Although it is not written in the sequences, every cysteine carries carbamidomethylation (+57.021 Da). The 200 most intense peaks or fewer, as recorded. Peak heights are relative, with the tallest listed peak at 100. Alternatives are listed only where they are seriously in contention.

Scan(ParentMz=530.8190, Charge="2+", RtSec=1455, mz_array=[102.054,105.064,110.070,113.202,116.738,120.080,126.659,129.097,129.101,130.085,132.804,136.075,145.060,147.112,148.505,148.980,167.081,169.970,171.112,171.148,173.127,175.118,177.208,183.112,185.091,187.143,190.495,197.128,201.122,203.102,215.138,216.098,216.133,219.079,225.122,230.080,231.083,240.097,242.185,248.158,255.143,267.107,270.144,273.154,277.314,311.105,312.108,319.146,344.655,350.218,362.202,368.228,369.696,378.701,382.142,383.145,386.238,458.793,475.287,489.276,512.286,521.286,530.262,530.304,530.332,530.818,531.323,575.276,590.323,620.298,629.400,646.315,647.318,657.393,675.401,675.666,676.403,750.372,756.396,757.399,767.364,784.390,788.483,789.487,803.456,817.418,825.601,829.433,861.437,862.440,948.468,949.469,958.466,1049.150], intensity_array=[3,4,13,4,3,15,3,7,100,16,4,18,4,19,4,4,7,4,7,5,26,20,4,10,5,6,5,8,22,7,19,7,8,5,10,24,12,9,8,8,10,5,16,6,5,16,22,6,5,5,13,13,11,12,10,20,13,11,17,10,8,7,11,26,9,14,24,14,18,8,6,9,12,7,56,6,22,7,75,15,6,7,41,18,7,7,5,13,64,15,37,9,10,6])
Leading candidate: GSKLSILNTK
Assignment confidence: very high
Molecular formula: C46H85N13O15 | Monoisotopic mass: 1059.6288 Da | Explained intensity: 30% | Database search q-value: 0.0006 | Protein: Chromosome partitioning protein ParA (Fjoh_4571, A5FB50) | Protein positions: 166-175 | Protein's organism: Flavobacterium johnsoniae | Observed mass: 1059.623 Da
Ions assigned: 129.101 [y1-H2O] | 130.085 [y1-NH3] | 145.060 [b2] | 147.112 [y1] | 248.158 [y2] | 255.143 [b3-H2O] | 273.154 [b3] | 350.218 [b7^2] | 362.202 [y3] | 368.228 [b4-H2O] | 386.238 [b4] | 458.793 [y8^2] | 475.287 [y4] | 530.818 [prec^2] | 657.393 [y6-H2O] | 675.401 [y6] | 676.403 [y6 M+1] | 788.483 [y7] | 789.487 [y7 M+1]

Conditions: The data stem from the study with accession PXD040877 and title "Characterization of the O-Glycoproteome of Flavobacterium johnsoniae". Organism of origin: Flavobacterium johnsoniae UW101. Experimental condition: strain: UW101; material: soluble fraction; extract: SDS-PAGE gel bands, trypsin digest. Enzyme used for proteolysis: trypsin. Analysis was carried out on Orbitrap Fusion Lumos.